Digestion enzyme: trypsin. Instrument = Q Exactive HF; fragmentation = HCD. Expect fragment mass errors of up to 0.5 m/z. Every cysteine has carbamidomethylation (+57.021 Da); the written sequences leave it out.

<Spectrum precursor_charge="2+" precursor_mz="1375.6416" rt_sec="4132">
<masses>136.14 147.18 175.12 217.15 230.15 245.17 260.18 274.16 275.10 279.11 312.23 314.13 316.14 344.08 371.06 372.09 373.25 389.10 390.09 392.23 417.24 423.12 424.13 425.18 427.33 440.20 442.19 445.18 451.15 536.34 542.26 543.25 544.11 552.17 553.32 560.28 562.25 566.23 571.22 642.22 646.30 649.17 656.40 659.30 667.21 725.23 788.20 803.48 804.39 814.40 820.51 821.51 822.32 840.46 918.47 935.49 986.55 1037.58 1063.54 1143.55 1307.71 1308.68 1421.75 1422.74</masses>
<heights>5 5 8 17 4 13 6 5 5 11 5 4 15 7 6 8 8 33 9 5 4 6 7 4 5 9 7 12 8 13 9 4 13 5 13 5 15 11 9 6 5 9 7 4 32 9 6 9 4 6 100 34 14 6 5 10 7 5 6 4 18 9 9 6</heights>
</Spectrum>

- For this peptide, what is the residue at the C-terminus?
  Arginine, written R.

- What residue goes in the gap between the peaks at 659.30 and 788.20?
  The difference is 128.90, which corresponds to glutamate (E), residue mass 129.04.

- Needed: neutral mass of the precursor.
  2749.269 Da, where the mass equals 2 times (m/z − 1.00728).

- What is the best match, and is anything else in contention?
  DGGNPFAEPSELDNPFQDPAVIQHR, probability 99%

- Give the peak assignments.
  175.12 y1; 312.23 y2; 440.20 y3; 553.32 y4; 820.51 y7; 935.49 y8; 1063.54 y9; 1307.71 y11; 1421.75 y12; 230.15 b3; 344.08 b4; 659.30 b7; 788.20 b8; 536.34 y4-NH3; 803.48 y7-NH3; 918.47 y8-NH3; 1037.58 y18-H2O 2+; 423.12 b5-H2O; 424.13 b5-NH3; 571.22 b6-NH3; 642.22 b7-NH3; 316.14 a4; 560.28 a6; 804.39 y7-NH3 M+1; 821.51 y7 M+1; 1308.68 y11 M+1; 1422.74 y12 M+1

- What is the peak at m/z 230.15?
  That's b3 at m/z 230.15, in other words the first 3 residues (DGG), charge 1+.

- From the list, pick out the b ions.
  b3, b4, b7 and b8.